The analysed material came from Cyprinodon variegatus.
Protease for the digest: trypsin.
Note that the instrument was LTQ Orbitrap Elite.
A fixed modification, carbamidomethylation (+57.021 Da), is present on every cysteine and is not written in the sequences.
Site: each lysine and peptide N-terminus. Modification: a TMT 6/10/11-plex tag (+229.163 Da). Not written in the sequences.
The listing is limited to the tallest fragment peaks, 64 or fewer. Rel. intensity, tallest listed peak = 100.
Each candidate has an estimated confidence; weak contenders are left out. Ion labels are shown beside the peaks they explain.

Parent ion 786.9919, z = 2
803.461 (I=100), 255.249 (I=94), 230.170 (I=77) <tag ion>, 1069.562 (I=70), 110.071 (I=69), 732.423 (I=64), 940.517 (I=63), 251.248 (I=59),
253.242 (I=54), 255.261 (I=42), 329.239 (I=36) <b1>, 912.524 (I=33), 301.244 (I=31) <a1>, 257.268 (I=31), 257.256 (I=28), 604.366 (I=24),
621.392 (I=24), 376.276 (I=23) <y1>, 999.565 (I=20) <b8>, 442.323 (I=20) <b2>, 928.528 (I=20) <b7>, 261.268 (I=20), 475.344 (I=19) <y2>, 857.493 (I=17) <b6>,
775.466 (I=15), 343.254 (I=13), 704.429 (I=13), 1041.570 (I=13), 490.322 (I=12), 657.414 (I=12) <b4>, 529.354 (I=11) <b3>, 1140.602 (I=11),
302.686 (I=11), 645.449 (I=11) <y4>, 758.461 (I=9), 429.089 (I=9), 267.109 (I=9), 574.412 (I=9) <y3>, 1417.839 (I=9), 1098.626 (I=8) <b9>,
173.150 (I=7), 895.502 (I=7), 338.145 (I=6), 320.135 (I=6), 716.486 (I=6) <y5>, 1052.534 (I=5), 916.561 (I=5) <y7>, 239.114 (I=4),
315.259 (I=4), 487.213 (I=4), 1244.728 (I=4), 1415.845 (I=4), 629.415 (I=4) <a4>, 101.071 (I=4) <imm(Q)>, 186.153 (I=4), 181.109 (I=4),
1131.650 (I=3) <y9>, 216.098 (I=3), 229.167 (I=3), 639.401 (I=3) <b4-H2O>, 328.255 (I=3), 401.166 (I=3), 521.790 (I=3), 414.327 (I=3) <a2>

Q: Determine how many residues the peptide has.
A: 11 residues in total.

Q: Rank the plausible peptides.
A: VLSQEAAAVVK, confident, 99%

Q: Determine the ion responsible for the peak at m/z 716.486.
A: The peak at m/z 716.486 comes from y5, that is, the last 5 residues (AAVVK), charge 1+.

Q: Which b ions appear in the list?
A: b1, b2, b3, b4, b6, b7, b8 and b9.

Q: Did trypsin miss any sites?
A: No.

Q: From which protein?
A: Adenylosuccinate lyase (A0A3Q2CBI9), residues 402 to 412.